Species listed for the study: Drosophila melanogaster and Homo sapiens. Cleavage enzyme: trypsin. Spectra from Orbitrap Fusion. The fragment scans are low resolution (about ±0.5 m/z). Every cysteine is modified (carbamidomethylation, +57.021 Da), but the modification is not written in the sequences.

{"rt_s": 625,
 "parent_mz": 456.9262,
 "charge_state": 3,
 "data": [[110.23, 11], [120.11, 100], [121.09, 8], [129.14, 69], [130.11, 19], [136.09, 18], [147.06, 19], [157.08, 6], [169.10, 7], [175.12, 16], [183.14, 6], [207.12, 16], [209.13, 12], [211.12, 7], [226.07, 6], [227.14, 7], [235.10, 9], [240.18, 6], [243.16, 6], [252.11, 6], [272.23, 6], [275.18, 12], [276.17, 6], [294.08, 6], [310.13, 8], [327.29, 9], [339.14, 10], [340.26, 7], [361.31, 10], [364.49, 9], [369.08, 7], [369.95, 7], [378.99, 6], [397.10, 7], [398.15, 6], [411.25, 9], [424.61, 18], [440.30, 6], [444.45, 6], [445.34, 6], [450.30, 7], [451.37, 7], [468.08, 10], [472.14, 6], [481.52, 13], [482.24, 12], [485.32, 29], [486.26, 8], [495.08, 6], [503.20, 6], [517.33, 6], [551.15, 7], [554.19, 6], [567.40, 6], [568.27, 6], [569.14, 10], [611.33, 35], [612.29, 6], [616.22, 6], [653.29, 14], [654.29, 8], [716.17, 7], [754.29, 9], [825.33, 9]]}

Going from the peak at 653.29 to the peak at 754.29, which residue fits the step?
With a residue mass of 101.05, threonine (T) matches the gap of 101.00.

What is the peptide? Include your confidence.
FSTAHATPAPLKK
Conf.: 0.99
Other contenders: none

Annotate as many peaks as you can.
imm. H = 110.23; imm. F = 120.11; y1-H2O = 129.14; y1 = 147.06; a2 = 207.12; b2 = 235.10; y2 = 275.18; y6(2+) = 327.29; b10-H2O(2+) or y9(2+) = 482.24; y4 = 485.32; y4 13C = 486.26; y10(2+) = 517.33; y12(2+) = 611.33; y6 = 653.29; b7 = 716.17; y7 = 754.29; y8 = 825.33

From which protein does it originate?
FI03247p (CG13151-RA, C5WLU7, Drosophila melanogaster), residues 436 to 448 (not unique: other genes encoding it, 2).

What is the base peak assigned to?
The signal at m/z 120.11 corresponds to imm. F, namely the immonium ion of phenylalanine.